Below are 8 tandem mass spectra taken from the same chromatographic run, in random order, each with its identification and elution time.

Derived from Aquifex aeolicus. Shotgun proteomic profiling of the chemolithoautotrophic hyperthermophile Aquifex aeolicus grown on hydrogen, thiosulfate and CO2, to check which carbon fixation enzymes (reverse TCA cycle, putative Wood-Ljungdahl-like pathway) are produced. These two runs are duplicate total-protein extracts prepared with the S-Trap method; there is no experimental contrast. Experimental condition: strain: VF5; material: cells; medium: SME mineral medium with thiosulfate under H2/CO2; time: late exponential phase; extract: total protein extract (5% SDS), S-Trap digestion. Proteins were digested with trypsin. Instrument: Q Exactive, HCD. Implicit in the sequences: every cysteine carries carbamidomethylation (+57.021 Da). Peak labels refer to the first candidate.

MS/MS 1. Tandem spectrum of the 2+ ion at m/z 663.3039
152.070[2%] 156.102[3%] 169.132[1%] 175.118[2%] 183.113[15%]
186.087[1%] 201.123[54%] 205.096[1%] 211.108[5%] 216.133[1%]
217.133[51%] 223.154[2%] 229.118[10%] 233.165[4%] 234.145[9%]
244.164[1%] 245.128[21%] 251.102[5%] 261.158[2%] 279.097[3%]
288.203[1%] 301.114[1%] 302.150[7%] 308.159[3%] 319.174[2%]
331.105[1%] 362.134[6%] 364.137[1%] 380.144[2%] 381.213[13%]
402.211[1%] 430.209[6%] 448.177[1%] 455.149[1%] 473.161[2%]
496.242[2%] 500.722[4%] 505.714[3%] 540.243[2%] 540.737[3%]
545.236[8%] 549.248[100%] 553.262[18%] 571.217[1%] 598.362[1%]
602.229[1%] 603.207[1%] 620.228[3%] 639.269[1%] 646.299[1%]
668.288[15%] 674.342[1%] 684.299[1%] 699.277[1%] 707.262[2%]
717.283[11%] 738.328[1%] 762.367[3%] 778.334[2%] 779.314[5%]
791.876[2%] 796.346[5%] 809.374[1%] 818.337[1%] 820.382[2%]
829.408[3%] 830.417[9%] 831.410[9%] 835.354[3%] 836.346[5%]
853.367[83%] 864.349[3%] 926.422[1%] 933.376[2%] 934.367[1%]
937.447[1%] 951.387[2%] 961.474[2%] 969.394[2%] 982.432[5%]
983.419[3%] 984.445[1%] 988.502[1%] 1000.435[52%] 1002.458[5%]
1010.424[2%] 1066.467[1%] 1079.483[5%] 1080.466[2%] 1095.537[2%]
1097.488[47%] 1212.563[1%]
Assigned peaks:
234.145 → y2 +SK
381.213 → y3 +F
496.242 → y4 +D
553.262 → y5 +G
668.288 → y6 +D
796.346 → y7 +Q
853.367 → y8 +G
1000.435 → y9 +F
500.722 → y9++
1097.488 → y10 +P
549.248 → y10++
229.118 → b2 +EV
216.133 → y2-H2O
778.334 → y7-H2O
779.314 → y7-NH3
835.354 → y8-H2O
836.346 → y8-NH3
982.432 → y9-H2O
1079.483 → y10-H2O
1080.466 → y10-NH3
540.243 → y10-H2O++
540.737 → y10-NH3++
211.108 → b2-H2O
308.159 → b3-H2O
201.123 → a2
186.087 → int(GQ)
205.096 → int(FG)
217.133 → int(PF-CO)
245.128 → int(PF)
301.114 → int(GQD)
302.150 → int(PFG)
430.209 → int(PFGQ)
545.236 → int(PFGQD)
Peptide candidates:
1. EVPFGQDGDFSK | firm
Recorded at 87.1 min

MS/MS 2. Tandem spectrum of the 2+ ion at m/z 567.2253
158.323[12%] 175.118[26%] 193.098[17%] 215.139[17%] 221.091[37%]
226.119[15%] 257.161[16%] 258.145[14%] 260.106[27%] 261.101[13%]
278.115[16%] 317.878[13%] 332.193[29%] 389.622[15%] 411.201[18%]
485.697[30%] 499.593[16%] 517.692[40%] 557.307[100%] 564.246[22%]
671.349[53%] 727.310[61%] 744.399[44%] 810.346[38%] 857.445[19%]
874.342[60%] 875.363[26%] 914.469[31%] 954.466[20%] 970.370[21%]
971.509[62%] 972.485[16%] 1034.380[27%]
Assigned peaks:
564.246 → y4
727.310 → y5 +Y
874.342 → y6 +M[Oxidation]
1034.380 → y7 +C
517.692 → y7++
260.106 → b2 +VC
257.161 → y2-H2O
258.145 → y2-NH3
810.346 → y6-CH4SO
Peptide candidates:
1. VCM[Oxidation]YCEQK | firm
Recorded at 30.6 min

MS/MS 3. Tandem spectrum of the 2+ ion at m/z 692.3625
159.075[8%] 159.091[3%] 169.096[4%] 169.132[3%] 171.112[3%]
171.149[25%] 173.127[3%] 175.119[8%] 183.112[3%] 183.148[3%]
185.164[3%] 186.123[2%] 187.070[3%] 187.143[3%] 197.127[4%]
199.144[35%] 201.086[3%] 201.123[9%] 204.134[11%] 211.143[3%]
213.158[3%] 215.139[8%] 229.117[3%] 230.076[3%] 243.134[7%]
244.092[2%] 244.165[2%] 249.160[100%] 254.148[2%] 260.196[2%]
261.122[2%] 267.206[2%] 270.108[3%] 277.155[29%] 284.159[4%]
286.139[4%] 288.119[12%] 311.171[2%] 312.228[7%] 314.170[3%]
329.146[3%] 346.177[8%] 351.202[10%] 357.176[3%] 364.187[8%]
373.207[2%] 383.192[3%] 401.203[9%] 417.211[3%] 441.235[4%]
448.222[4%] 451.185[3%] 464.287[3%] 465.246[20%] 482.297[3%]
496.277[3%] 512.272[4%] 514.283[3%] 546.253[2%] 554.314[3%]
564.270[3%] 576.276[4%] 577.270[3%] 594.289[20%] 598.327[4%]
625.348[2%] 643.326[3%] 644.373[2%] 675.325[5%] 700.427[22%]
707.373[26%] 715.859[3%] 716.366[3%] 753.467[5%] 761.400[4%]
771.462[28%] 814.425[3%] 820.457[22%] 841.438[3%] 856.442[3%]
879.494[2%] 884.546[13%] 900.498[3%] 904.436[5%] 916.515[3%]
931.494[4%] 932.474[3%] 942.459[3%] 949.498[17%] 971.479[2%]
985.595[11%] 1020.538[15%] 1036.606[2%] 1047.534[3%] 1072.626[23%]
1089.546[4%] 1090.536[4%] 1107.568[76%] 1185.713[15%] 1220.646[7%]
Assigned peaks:
204.134 → y2 +GK
351.202 → y3 +F
465.246 → y4 +N
594.289 → y5 +E
707.373 → y6 +L
820.457 → y7 +L
949.498 → y8 +E
1020.538 → y9 +A
1107.568 → y10 +S
1220.646 → y11 +L
277.155 → b2 +YL
364.187 → b3 +S
564.270 → b5 +AE
186.123 → y2-H2O
448.222 → y4-NH3
576.276 → y5-H2O
931.494 → y8-H2O
932.474 → y8-NH3
1090.536 → y10-NH3
346.177 → b3-H2O
417.211 → b4-H2O
546.253 → b5-H2O
249.160 → a2
159.075 → int(SA)
173.127 → int(LS-CO)
183.112 → int(LS-H2O)
201.086 → int(AE)
201.123 → int(LS)
215.139 → int(EL-CO)
243.134 → int(EL)
244.092 → int(EN)
270.108 → int(SAE-H2O)
288.119 → int(SAE)
314.170 → int(AEL)
357.176 → int(LEN)
401.203 → int(LSAE)
Peptide candidates:
1. YLSAELLENFGK | firm
Another precursor seems to contribute: VVLSTIAPTELLK/2 at m/z 692.43, with b2 199.144, y2 260.196, b3 312.228, y6 700.427, y7 771.462, y8 884.546, y9 985.595, y10 1072.626, y11 1185.713
Recorded at 130.8 min

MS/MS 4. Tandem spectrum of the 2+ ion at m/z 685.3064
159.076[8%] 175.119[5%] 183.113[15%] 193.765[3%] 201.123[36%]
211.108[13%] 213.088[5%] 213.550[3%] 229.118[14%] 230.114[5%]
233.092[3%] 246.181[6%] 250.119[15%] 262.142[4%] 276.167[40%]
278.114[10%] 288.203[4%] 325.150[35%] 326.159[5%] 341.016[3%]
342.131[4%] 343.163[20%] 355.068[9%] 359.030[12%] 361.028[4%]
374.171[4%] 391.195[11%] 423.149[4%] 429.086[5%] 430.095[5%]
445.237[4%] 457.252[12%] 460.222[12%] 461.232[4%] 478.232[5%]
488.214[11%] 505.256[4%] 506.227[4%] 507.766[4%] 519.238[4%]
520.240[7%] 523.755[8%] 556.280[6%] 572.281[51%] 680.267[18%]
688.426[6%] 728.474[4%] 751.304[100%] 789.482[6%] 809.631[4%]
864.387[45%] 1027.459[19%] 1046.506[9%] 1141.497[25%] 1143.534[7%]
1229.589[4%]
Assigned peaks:
175.119 → y1 +R
276.167 → y2 +T
391.195 → y3 +D
520.240 → y4 +E
680.267 → y5 +C
751.304 → y6 +A
864.387 → y7 +I
1027.459 → y8 +Y
1141.497 → y9 +N
229.118 → b2 +EV
343.163 → b3 +N
506.227 → b4 +Y
374.171 → y3-NH3
211.108 → b2-H2O
325.150 → b3-H2O
488.214 → b4-H2O
201.123 → a2
478.232 → a4
250.119 → int(NY-CO)
278.114 → int(NY)
Peptide candidates:
1. EVNYIACEDTR | firm
Recorded at 63.1 min

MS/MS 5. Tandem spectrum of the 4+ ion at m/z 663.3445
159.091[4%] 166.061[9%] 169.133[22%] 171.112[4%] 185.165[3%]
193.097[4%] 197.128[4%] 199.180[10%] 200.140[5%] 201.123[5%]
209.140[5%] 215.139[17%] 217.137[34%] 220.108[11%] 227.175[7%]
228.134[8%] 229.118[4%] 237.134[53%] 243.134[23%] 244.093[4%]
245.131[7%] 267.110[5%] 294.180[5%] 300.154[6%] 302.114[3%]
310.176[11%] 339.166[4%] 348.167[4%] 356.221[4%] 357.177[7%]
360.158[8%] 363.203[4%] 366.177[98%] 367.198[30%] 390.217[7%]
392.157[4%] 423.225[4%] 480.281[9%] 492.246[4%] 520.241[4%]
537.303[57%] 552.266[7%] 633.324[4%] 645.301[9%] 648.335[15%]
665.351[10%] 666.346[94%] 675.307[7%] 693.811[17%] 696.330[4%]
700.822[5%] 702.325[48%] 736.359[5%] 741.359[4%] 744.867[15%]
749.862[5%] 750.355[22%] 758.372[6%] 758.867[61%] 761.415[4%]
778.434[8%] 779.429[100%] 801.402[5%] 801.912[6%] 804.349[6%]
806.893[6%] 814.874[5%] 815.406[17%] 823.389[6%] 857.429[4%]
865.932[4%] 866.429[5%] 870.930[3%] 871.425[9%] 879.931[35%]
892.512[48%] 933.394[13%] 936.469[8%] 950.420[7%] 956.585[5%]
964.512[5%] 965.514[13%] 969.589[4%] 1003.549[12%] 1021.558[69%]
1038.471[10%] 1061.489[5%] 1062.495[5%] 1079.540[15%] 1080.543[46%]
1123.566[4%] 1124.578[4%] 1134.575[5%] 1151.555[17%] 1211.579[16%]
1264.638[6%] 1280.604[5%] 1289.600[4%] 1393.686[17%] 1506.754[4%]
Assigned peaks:
310.176 → y2 +YK
367.198 → y3 +G
480.281 → y4 +L
537.303 → y5 +G
666.346 → y6 +E
779.429 → y7 +L
390.217 → y7++
892.512 → y8 +I
1021.558 → y9 +E
237.134 → b2 +VH
366.177 → b3 +E
675.307 → b6 +PPD
804.349 → b7 +E
933.394 → b8 +E
1061.489 → b9 +K
1289.600 → b11 +VE
645.301 → b11++
702.325 → b12++ +N
758.867 → b13++ +L
815.406 → b14++ +L
879.931 → b15++ +E
936.469 → b16++ +I
648.335 → y6-H2O
761.415 → y7-H2O
1003.549 → y9-H2O
1134.575 → y20-NH3++
348.167 → b3-H2O
693.811 → b12-NH3++
749.862 → b13-H2O++
750.355 → b13-NH3++
806.893 → b14-NH3++
870.930 → b15-H2O++
871.425 → b15-NH3++
209.140 → a2
171.112 → int(GL)
199.180 → int(LL-CO)
200.140 → int(NL-CO)
201.123 → int(VE-CO)
215.139 → int(LE-CO)
227.175 → int(LL)
228.134 → int(NL)
229.118 → int(VE)
243.134 → int(LE)
244.093 → int(EN)
267.110 → int(HE)
300.154 → int(LEG)
339.166 → int(ENL-H2O)
356.221 → int(LLE)
357.177 → int(ENL)
1062.495 → b9 iso1
Peptide candidates:
1. VHEPPDEEKVENLLEILEGLGYK | firm
Recorded at 141.2 min

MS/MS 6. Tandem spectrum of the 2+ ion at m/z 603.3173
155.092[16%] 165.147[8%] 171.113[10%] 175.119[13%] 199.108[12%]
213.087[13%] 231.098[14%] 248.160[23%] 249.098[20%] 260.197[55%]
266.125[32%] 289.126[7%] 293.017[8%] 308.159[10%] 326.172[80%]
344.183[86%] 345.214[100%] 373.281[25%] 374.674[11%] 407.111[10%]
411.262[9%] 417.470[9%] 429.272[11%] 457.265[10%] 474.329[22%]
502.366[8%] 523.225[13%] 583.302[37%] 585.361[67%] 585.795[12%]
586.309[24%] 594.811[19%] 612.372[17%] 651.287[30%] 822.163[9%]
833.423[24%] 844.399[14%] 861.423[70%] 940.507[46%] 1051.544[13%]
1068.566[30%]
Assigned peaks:
248.160 → y2 +TK
345.214 → y3 +P
612.372 → y6 +GPL
940.507 → y9 +EQA
1068.566 → y10 +Q
266.125 → b2 +HQ
523.225 → b4 +EQ
651.287 → b6 +AG
374.674 → b7++ +P
861.423 → b8 +L
1051.544 → y10-NH3
249.098 → b2-NH3
289.126 → b5-NH3++
844.399 → b8-NH3
833.423 → a8
594.811 → prec-NH3++
171.113 → int(PT-CO)
199.108 → int(PT)
Peptide candidates:
1. HQEQAGPLPTK | firm
Recorded at 26.3 min

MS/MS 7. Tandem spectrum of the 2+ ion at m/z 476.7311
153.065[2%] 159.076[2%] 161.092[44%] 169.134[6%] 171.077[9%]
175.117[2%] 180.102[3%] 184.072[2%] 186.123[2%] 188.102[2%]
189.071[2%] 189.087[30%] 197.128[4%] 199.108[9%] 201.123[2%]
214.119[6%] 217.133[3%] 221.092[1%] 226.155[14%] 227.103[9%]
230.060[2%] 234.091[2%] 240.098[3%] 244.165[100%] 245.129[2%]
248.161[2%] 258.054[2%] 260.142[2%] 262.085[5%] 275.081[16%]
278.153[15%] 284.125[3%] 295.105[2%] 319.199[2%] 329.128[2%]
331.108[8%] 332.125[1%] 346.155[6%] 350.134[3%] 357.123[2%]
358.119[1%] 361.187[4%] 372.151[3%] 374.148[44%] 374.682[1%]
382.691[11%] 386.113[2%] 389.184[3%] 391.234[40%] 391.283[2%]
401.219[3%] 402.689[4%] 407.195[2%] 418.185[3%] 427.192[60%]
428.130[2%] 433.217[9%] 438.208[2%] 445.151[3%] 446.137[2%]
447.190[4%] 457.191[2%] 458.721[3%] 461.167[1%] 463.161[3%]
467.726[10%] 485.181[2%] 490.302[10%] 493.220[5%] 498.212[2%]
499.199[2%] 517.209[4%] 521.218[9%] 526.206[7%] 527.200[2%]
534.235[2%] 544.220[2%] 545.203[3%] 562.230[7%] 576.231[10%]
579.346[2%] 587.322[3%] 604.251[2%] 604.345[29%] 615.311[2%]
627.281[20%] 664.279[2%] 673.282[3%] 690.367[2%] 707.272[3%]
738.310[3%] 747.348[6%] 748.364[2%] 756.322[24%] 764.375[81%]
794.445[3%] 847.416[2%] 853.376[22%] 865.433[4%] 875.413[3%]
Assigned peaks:
244.165 → y2 +PK
391.234 → y3 +F
490.302 → y4 +V
604.345 → y5 +N
764.375 → y6 +C
382.691 → y6++
433.217 → y7++ +T
189.087 → b2 +ST
463.161 → b4 +CN
562.230 → b5 +V
226.155 → y2-H2O
587.322 → y5-NH3
747.348 → y6-NH3
847.416 → y7-H2O
171.077 → b2-H2O
331.108 → b3-H2O
445.151 → b4-H2O
446.137 → b4-NH3
544.220 → b5-H2O
545.203 → b5-NH3
161.092 → a2
534.235 → a5
467.726 → prec-H2O++
186.123 → int(NV-CO)
214.119 → int(NV)
217.133 → int(FP-CO)
234.091 → int(TC-CO)
245.129 → int(FP)
262.085 → int(TC)
275.081 → int(CN)
361.187 → int(NVF)
374.148 → int(CNV)
521.218 → int(CNVF)
Peptide candidates:
1. STCNVFPK | firm
Recorded at 45.6 min

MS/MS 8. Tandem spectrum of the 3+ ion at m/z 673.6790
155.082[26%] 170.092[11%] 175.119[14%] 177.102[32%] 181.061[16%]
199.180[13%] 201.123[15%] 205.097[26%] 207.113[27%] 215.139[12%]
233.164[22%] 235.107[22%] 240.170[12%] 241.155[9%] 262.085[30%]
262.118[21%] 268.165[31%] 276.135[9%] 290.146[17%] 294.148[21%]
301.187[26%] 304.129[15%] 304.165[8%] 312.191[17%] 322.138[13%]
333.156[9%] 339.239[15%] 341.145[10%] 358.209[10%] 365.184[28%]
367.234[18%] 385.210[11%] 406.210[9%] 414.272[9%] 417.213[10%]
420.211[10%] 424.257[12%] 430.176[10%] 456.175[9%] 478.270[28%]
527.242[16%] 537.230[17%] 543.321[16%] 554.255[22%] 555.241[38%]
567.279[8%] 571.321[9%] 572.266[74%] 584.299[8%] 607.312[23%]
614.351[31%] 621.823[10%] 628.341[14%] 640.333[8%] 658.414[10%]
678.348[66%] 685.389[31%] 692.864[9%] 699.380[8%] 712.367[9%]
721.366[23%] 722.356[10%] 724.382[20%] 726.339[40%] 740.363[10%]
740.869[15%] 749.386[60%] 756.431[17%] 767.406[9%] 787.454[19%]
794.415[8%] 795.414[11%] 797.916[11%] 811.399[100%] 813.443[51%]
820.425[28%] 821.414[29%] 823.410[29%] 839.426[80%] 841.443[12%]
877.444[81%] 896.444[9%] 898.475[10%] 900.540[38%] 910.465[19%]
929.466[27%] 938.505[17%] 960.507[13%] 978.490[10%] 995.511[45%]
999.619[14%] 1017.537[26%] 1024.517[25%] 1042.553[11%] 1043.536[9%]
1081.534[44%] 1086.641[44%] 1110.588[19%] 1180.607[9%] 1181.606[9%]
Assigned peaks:
294.148 → y2 +M[Oxidation]K
365.184 → y3 +A
478.270 → y4 +L
607.312 → y5 +E
304.165 → y5++
678.348 → y6 +A
749.386 → y7 +A
820.425 → y8 +A
877.444 → y9 +G
1024.517 → y10 +F
1081.534 → y11 +G
1180.607 → y12 +V
724.382 → y15++ +PGI
572.266 → b6
726.339 → b8 +PG
839.426 → b9 +I
938.505 → b10 +V
995.511 → b11 +G
276.135 → y2-H2O
301.187 → y3-CH4SO
414.272 → y4-CH4SO
614.351 → y6-CH4SO
685.389 → y7-CH4SO
813.443 → y9-CH4SO
1017.537 → y11-CH4SO
341.145 → b4-H2O
456.175 → b5-NH3
554.255 → b6-H2O
555.241 → b6-NH3
821.414 → b9-H2O
978.490 → b11-NH3
1181.606 → b13-H2O
262.118 → int(GFG)
268.165 → int(PGI)
333.156 → int(GFGA)
367.234 → int(VPGI)
385.210 → int(AAEL)
424.257 → int(PGIVG)
571.321 → int(PGIVGF)
Peptide candidates:
1. AGTENVPGIVGFGAAAELAM[Oxidation]K | firm
Another precursor seems to contribute: YASLVPFFGSEK/2 at m/z 672.85, with b2 235.107, b3 322.138, y4 420.211, y5 567.279, y7 811.399, y8 910.465, y10 1110.588
Recorded at 131.2 min